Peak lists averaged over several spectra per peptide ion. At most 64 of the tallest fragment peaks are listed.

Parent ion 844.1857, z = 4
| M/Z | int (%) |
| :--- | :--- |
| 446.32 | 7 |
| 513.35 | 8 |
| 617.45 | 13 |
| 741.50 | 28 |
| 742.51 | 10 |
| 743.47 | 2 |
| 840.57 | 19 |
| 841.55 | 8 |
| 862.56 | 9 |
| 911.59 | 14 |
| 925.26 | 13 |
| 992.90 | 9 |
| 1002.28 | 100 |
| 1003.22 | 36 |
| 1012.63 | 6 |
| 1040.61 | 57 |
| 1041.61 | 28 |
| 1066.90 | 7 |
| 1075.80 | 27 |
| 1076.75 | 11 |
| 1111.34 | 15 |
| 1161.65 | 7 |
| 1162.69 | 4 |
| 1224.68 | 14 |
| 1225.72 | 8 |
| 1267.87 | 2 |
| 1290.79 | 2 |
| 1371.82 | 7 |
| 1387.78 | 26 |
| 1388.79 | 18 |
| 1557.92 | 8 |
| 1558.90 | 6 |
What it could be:
1) RAGLDVEVAEIAFPGPGHGLPEGLENMDLLTR, almost certain
Modifications: none
Elemental formula: C148H237N41O47S
Monoisotopic mass: 3372.7136 Da
Share of listed intensity explained: 87%
Backbone bonds with an ion: 15 of 31
Order not shown by the fragments: R1-D5, V6-E7, P14-G15, P16-H18, G19-L20, G23-E25, N26-M27, D28-R32
Peak annotations: 513.35: b(5), 617.45: y(5), 741.50: b(7), 742.51: b(7) 13C, 840.57: b(8) or b(17)(2+), 862.56: y(7), 911.59: b(9), 925.26: y(17)(2+), 992.90: y(28)(3+) or y(19)-H2O(2+), 1002.28: y(19)(2+), 1012.63: a(10), 1040.61: b(10), 1041.61: b(10) 13C, 1075.80: y(20)(2+), 1111.34: y(21)(2+), 1161.65: y(10), 1162.69: y(10) 13C, 1224.68: b(12), 1225.72: b(12) 13C, 1267.87: y(24)(2+), 1290.79: y(11), 1371.82: b(13), 1387.78: y(12), 1388.79: y(12) 13C, 1557.92: y(14), 1558.90: y(14) 13C

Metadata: Biological source: Zea mays. Fragmented by HCD. Fragment masses are of low resolution, good to about 0.5 m/z.